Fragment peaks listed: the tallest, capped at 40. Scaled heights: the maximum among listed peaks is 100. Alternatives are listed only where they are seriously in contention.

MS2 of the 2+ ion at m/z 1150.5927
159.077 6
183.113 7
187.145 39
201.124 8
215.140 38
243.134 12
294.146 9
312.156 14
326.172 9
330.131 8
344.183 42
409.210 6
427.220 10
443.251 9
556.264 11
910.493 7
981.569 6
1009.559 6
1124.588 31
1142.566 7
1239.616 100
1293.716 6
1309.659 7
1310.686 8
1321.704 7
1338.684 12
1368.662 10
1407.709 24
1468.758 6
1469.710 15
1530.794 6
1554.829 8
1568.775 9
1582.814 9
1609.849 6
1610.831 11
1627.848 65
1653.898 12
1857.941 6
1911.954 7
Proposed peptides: {"TLEVTEPPVRQAGGFVDDVSAL": 0.90}
Chemical formula: C101H162N26O35; Mass error: +0.5 ppm; Matched intensity: 52%; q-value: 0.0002; Organism: Caenorhabditis elegans; Neutral mass: 2299.171 Da
Fragment assignments:
159.077 6 <internal SA>
183.113 7 <internal VT-H2O>
187.145 39 <a2>
201.124 8 <internal VT>
215.140 38 <b2>
243.134 12 <internal LE>
294.146 9 <unassigned>
312.156 14 <unassigned>
326.172 9 <b3-H2O>
330.131 8 <internal VDD>
344.183 42 <b3>
409.210 6 <unassigned>
427.220 10 <internal VTEP>
443.251 9 <b4>
556.264 11 <unassigned>
910.493 7 <unassigned>
981.569 6 <unassigned>
1009.559 6 <unassigned>
1124.588 31 <unassigned>
1142.566 7 <unassigned>
1239.616 100 <unassigned>
1293.716 6 <a12>
1309.659 7 <unassigned>
1310.686 8 <unassigned>
1321.704 7 <b12>
1338.684 12 <unassigned>
1368.662 10 <unassigned>
1407.709 24 <unassigned>
1468.758 6 <unassigned>
1469.710 15 <unassigned>
1530.794 6 <y15>
1554.829 8 <a15>
1568.775 9 <unassigned>
1582.814 9 <b15>
1609.849 6 <y16-H2O>
1610.831 11 <y16-NH3>
1627.848 65 <y16>
1653.898 12 <unassigned>
1857.941 6 <y18>
1911.954 7 <b18>

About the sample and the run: Sample origin: Caenorhabditis elegans. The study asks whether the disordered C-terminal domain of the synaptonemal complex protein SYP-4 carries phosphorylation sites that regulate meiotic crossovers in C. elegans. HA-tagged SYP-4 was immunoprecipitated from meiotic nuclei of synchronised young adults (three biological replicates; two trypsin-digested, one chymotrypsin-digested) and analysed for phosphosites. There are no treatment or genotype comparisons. Meiotic nuclei isolated from young adults; anti-HA immunoprecipitation of SYP-4::HA, SDS-PAGE, in-gel trypsin or chymotrypsin digestion; nanoLC C18 (HSS T3) coupled to Orbitrap Fusion Lumos, positive mode, data-dependent MS/MS; Mascot search with phospho (STY). Conditions of this sample: strain: syp-4::ha(ie29); gfp::cosa-1(meIs8); genotype: HA-tagged SYP-4, GFP-tagged COSA-1; material: meiotic nuclei from germline; time: young adult (48 hours after L1); medium: peptone-enriched nematode growth medium with E. coli OP50; treatment: bait: anti-HA antibody (SYP-4::HA); extract: anti-HA immunoprecipitation, in-gel digestion. Enzymatic digestion was performed using chymotrypsin.